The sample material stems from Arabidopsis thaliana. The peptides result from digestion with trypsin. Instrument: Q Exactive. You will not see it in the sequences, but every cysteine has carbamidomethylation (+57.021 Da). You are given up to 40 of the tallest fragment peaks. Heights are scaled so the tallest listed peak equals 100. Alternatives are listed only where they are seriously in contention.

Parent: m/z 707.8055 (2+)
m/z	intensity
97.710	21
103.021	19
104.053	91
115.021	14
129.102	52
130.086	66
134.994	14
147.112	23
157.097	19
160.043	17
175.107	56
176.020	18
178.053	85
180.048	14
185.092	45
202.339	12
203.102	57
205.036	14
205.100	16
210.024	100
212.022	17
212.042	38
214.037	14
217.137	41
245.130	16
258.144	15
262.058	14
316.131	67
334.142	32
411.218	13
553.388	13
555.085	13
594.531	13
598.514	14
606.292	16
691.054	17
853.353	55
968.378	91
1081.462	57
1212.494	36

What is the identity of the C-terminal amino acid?
It is lysine (K).

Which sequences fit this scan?
TTMLDSCGCLEK [0.99]

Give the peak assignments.
147.112 is y1 +K | 606.292 is y5 | 853.353 is y7 +SC | 968.378 is y8 +D | 1081.462 is y9 +L | 1212.494 is y10 +M | 203.102 is b2 +TT | 334.142 is b3 +M | 129.102 is y1-H2O | 130.086 is y1-NH3 | 258.144 is y2-H2O | 185.092 is b2-H2O | 316.131 is b3-H2O | 175.107 is a2 | 217.137 is int. ML-CO | 245.130 is int. ML | 104.053 is immonium M